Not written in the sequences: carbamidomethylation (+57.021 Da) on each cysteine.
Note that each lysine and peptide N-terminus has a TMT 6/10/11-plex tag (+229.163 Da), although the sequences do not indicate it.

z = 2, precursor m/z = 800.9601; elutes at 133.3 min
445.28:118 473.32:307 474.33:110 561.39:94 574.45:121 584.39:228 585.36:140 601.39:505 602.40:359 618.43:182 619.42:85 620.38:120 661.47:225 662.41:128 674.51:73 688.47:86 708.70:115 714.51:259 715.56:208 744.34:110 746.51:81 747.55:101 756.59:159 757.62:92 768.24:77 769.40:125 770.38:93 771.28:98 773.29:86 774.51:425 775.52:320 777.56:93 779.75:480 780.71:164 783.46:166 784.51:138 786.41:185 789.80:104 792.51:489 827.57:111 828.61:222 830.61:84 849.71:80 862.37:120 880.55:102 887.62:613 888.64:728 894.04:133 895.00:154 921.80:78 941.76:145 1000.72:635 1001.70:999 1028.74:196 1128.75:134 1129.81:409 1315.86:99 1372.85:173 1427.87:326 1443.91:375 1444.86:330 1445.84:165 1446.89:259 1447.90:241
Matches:
1. GGETSLIIPSLER (99%)
Elemental formula: C67[13C]4H122N17[15N]O23 | Intensity explained: 29% | Bond coverage: 6 of 12 | Protein: Centrosomal protein of 290 kDa (CEP290, O15078) | Residues: 669-681 | Protein's organism: Homo sapiens | Order not shown by the fragments: G1-E3, P9-R13
Identified fragments:
* 1000.72 = b8
* 887.62 = b7
* 601.39 = y5
* 774.51 = b6
* 473.32 = b3
* 714.51 = y6
* 584.39 = y5-NH3
* 661.47 = b5
* 1128.75 = y10
* 662.41 = b5 isotope
* 574.45 = b4
* 445.28 = a3
* 827.57 = y7
* 474.33 = b3 isotope
* 746.51 = a6

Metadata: organism=Homo sapiens. The sample: run type: fraction series; strain: Jurkat; material: cells; health: T-cell acute lymphoblastic leukemia cell line; time: 4 hours; tmt channels: vehicle (DMSO) x3, ALV1 1 µM, ALV2 1 µM; fraction: 20. The peptides result from digestion with trypsin. Instrument: Orbitrap Fusion Lumos; fragmentation: CID. Fragment tolerance: 0.5 m/z.